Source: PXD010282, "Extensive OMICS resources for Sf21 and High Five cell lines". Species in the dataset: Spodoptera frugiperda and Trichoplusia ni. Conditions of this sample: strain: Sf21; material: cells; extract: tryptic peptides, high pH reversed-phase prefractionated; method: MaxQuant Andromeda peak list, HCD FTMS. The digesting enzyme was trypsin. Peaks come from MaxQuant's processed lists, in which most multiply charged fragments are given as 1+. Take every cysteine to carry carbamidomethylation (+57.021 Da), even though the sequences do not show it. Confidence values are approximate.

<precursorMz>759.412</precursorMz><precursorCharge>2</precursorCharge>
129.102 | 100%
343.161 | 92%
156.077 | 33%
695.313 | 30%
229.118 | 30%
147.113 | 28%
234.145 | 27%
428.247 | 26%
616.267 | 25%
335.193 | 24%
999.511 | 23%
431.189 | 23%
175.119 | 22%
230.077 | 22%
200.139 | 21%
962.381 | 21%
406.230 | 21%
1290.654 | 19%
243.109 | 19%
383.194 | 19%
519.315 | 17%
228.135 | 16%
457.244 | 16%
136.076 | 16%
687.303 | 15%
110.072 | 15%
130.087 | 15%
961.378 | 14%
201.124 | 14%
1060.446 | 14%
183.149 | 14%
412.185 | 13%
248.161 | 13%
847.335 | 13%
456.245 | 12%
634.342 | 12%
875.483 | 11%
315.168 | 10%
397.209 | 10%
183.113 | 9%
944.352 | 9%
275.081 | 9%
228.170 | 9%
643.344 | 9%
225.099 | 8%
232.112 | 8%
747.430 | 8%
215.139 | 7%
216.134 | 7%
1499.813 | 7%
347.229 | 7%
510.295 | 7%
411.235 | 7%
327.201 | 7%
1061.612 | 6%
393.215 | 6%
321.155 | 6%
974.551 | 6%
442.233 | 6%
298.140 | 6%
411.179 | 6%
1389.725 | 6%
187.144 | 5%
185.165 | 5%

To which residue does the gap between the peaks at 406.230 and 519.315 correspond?
The gap comes to 113.085. The residue that fits is leucine or isoleucine (L/I), residue mass 113.084.

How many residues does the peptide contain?
Residue count: 14.

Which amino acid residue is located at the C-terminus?
K (lysine).

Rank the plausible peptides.
KVNDSVQLDIATSK 99%

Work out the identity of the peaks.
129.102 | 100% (y1-H2O)
343.161 | 92% (unassigned)
156.077 | 33% (unassigned)
695.313 | 30% (unassigned)
229.118 | 30% (unassigned)
147.113 | 28% (y1)
234.145 | 27% (y2)
428.247 | 26% (internal-SVQL)
616.267 | 25% (unassigned)
335.193 | 24% (y3)
999.511 | 23% (b9)
431.189 | 23% (unassigned)
175.119 | 22% (unassigned)
230.077 | 22% (unassigned)
200.139 | 21% (unassigned)
962.381 | 21% (unassigned)
406.230 | 21% (y4)
1290.654 | 19% (y12)
243.109 | 19% (unassigned)
383.194 | 19% (unassigned)
519.315 | 17% (y5)
228.135 | 16% (unassigned)
457.244 | 16% (b4)
136.076 | 16% (unassigned)
687.303 | 15% (unassigned)
110.072 | 15% (unassigned)
130.087 | 15% (y1-NH3)
961.378 | 14% (unassigned)
201.124 | 14% (unassigned)
1060.446 | 14% (unassigned)
183.149 | 14% (unassigned)
412.185 | 13% (unassigned)
248.161 | 13% (unassigned)
847.335 | 13% (unassigned)
456.245 | 12% (internal-VQLD)
634.342 | 12% (y6)
875.483 | 11% (y8)
315.168 | 10% (internal-SVQ)
397.209 | 10% (unassigned)
183.113 | 9% (unassigned)
944.352 | 9% (unassigned)
275.081 | 9% (unassigned)
228.170 | 9% (b2)
643.344 | 9% (b6)
225.099 | 8% (unassigned)
232.112 | 8% (unassigned)
747.430 | 8% (y7)
215.139 | 7% (unassigned)
216.134 | 7% (y2-H2O)
1499.813 | 7% (unassigned)
347.229 | 7% (unassigned)
510.295 | 7% (unassigned)
411.235 | 7% (unassigned)
327.201 | 7% (unassigned)
1061.612 | 6% (unassigned)
393.215 | 6% (unassigned)
321.155 | 6% (unassigned)
974.551 | 6% (y9)
442.233 | 6% (unassigned)
298.140 | 6% (unassigned)
411.179 | 6% (unassigned)
1389.725 | 6% (y13)
187.144 | 5% (unassigned)
185.165 | 5% (unassigned)